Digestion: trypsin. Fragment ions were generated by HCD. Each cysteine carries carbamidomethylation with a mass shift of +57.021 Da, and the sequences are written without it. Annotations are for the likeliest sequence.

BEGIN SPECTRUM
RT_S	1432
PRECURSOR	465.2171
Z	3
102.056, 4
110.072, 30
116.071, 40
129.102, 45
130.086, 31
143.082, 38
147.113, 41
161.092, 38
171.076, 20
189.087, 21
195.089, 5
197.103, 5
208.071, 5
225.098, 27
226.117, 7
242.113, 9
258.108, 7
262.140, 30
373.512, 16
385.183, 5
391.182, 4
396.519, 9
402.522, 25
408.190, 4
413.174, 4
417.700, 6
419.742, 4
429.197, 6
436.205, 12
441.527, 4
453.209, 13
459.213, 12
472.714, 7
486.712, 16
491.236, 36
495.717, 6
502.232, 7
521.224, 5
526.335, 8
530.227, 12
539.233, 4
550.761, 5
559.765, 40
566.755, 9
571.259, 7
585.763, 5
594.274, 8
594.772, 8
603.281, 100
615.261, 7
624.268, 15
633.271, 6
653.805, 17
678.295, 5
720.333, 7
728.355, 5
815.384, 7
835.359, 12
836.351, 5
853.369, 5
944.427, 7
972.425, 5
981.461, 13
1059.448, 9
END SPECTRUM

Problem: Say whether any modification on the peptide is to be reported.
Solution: No.

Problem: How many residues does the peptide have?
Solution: The peptide is 12 residues long.

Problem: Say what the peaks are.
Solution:
ion	m/z
y1	147.113
y2	262.140
y3	391.182
y6	678.295
y7++	417.700
y8	981.461
y8++	491.236
y9++	559.765
y9+++	373.512
y10++	603.281
y10+++	402.522
y11++	653.805
y11+++	436.205
b2	189.087
b4	413.174
b9++	502.232
b10++	566.755
b11++	624.268
y1-H2O	129.102
y1-NH3	130.086
y9-H2O++	550.761
y10-H2O++	594.274
y10-NH3++	594.772
b2-H2O	171.076
b3-H2O	258.108
b8-NH3++	429.197
b11-H2O++	615.261
a2	161.092
a4	385.183
parent-H2O+++	459.213
int(SH-CO)	197.103
int(SH)	225.098
immonium E	102.056
immonium H	110.072

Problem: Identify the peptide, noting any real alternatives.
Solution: STSHFRTGEEDK
Chance of being right: 99%
Runners-up: none found